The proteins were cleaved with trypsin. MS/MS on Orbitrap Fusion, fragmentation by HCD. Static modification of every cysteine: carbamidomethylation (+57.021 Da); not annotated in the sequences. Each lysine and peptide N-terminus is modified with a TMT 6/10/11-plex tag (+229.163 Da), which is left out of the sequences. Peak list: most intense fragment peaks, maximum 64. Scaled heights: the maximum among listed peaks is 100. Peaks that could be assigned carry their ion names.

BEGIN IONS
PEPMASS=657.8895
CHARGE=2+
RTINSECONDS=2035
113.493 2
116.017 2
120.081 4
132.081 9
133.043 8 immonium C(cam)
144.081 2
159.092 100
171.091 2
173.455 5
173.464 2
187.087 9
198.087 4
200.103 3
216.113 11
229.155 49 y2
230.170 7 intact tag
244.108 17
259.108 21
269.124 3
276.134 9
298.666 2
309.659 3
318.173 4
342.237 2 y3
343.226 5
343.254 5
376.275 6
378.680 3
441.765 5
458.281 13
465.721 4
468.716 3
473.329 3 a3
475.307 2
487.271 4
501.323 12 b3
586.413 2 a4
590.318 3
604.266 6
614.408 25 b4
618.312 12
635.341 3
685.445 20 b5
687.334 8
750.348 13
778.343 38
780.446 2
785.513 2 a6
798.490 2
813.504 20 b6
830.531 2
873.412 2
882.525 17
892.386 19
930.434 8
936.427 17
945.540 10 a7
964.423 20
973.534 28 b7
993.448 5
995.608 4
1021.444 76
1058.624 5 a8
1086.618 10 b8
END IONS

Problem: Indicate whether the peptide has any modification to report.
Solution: No modifications to list.

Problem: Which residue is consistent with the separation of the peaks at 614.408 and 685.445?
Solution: Observed difference: 71.037. Matching residue: alanine (A). Residue mass: 71.037.

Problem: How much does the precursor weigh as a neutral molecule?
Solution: Result 1313.764 Da; calc: (m/z − 1.00728) × 2.

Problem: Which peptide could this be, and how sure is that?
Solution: TGILAQCLPL (almost certain)

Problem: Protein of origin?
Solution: Leucine-rich colipase-like protein 1 (LRCOL1, A6NCL2), residues 150 to 159.

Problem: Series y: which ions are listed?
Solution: y2 and y3.

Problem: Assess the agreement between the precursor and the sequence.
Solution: Theoretical m/z 657.8863; mass error +4.9 ppm.

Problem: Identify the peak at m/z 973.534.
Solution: m/z 973.534: b7, the first 7 residues (TGILAQC), charge 1+.